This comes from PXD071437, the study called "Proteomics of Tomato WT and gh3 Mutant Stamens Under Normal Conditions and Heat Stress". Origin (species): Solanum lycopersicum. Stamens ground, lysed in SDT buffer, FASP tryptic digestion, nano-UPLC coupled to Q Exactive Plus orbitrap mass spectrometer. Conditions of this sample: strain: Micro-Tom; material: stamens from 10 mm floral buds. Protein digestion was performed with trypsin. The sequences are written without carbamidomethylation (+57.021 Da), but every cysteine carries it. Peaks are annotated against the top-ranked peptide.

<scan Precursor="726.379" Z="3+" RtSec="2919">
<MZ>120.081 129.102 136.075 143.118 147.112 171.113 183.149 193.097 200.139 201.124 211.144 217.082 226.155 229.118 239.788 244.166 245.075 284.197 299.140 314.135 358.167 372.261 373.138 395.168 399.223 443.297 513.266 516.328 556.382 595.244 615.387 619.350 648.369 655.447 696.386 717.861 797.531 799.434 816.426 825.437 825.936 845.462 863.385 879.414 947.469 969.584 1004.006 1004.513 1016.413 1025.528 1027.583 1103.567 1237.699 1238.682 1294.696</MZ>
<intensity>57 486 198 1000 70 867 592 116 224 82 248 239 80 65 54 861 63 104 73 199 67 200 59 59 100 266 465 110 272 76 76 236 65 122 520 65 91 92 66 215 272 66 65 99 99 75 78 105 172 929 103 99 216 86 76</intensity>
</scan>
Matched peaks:
y1-H2O	129.10
a2	143.12
y1	147.11
b2	171.11
int. AK	200.14
int. LD-CO	201.12
int. DE-CO	217.08
y2-H2O	226.16
int. LD	229.12
y2	244.17
int. DE	245.08
b3	284.20
y3	372.26
b4	399.22
y4	443.30
y5	556.38
y13++	619.35
y6	655.45
y15++	696.39
y8	797.53
y19-H2O++	816.43
y19++	825.44
y19++ M+1	825.94
y21++	947.47
y10	969.58
y22++	1004.01
y22++ M+1	1004.51
y13	1237.70
y14	1294.70
Best candidate: AVLDEGGSGPGPNGGDAAVIAKPK 99%
Mods: none; Intensity explained: 62%; Cleavages seen: 15 of 23; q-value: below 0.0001; From protein: Vesicle-fusing ATPase (A0A3Q7JP89); Observed mass: 2176.115 Da